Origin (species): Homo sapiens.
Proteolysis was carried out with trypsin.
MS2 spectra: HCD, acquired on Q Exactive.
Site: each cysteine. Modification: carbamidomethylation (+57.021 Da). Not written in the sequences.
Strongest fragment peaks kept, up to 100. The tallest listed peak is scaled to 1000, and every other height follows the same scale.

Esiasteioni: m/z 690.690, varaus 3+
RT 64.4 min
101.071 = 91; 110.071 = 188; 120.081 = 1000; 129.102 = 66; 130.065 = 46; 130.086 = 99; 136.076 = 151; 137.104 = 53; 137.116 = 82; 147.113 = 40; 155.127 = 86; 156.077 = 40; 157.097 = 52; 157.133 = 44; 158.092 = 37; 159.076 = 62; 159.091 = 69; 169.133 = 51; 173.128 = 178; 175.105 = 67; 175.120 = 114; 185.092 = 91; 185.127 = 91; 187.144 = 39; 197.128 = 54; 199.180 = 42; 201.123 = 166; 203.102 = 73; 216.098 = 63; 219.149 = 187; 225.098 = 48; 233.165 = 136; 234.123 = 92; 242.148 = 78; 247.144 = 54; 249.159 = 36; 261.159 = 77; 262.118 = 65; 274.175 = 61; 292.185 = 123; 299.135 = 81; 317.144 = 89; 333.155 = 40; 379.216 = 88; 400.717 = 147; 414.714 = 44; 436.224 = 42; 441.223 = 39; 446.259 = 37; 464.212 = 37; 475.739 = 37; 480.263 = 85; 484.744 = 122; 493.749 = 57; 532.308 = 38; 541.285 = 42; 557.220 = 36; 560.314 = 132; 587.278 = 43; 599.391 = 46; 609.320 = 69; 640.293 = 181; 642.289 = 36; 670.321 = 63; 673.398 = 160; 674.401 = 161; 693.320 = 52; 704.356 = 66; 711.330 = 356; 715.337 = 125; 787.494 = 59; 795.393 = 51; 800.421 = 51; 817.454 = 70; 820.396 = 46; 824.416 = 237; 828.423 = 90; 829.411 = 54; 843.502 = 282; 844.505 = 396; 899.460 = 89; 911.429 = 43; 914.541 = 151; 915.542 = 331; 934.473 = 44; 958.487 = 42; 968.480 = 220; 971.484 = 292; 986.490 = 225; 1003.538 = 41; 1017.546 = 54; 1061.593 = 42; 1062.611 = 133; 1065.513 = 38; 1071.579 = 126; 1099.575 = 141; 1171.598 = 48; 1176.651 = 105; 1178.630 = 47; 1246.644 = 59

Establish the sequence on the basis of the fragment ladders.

The precursor at m/z 690.690 with charge 3+ has a neutral mass of 2069.048 Da.

y ladder, read from the C-terminal end, beginning with water plus a proton (19.018):
y1 155.127: +136.109 = K(+8.01)
y2 292.185: +137.058 = H
y3 379.216: +87.031 = S
y4 480.263: +101.047 = T
y5 640.293: +160.030 = C(+57.02)
y6 711.330: +71.037 = A
y7 824.416: +113.086 = L/I
y8 971.484: +147.068 = F
y10 1171.598: +200.114 = a gap that fits L/I + S, or T + V (order open)
Step from the last y ion to MH+: 898.46 = an unresolved gap

Reading from the N-terminal end, the b series starts at a proton (1.007):
b2 159.076: +158.069 = a gap that fits A + S, or G + T (order open)
b? 587.278: +428.202 = an unresolved gap
b? 715.337: +128.059 = Q
b? 828.423: +113.086 = L/I
b? 899.460: +71.037 = A
b? 986.490: +87.030 = S
b? 1099.575: +113.085 = L/I
b? 1246.644: +147.069 = F

Together the steps give <gap 158.069><gap 428.202>QLASLFLACTSHK(+8), with each open stretch written as its mass. L stands for leucine or isoleucine, which have the same mass.

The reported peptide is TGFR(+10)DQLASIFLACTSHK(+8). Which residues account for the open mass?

158.069 = TG (calculated 158.069)
428.202 = FR(+10)D (calculated 428.205)
Total: 2069.048 Da calculated, 2069.048 Da from the precursor.

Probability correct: 0.99
Fragment matches:
ion	m/z
y1	155.127
y2	292.185
y3	379.216
y4	480.263
y5	640.293
y6	711.330
y7	824.416
y8	971.484
y10	1171.598
b2	159.076
b5	587.278
b6	715.337
b7	828.423
b7^2	414.714
b8	899.460
b9	986.490
b9^2	493.749
b10	1099.575
b11	1246.644
y1-H2O	137.116
y2-H2O	274.175
y6-H2O	693.320
b8-H2O^2	441.223
b9-H2O	968.480
b9-H2O^2	484.744
b10-H2O^2	541.285
a7	800.421
a10	1071.579
Q immonium	101.071
H immonium	110.071
F immonium	120.081